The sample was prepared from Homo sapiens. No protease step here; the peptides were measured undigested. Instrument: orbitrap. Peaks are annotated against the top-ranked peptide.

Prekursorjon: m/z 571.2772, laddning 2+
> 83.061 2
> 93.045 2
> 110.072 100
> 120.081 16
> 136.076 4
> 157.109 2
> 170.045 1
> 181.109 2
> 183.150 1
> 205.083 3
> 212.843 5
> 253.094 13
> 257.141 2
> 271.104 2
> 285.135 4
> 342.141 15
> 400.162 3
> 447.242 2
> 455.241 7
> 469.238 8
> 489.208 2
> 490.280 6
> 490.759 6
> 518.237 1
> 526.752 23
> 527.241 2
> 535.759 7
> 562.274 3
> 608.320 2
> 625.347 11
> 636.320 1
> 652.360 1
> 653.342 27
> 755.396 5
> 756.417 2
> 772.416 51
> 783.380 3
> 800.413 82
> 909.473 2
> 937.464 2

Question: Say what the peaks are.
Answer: 205.083 y2 +DA, 342.141 y3 +H, 489.208 y4 +F, 490.280 b4, 653.342 b5 +Y, 800.413 b6 +F, 937.464 b7 +H, 469.238 b7^2, 526.752 b8^2 +D, 636.320 b5-17, 783.380 b6-17, 518.237 b8-17^2, 625.347 a5, 772.416 a6, 909.473 a7, 562.274 parent-18^2, 253.094 int(HD), 257.141 int(FH-28), 285.135 int(FH), 400.162 int(FHD), 110.072 Imm-H, 120.081 Imm-F, 136.076 Imm-Y

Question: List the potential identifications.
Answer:
1) RLYGYFHDA [confident]

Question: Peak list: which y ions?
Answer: y2, y3 and y4.

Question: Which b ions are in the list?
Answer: b4, b5, b6, b7 and b8.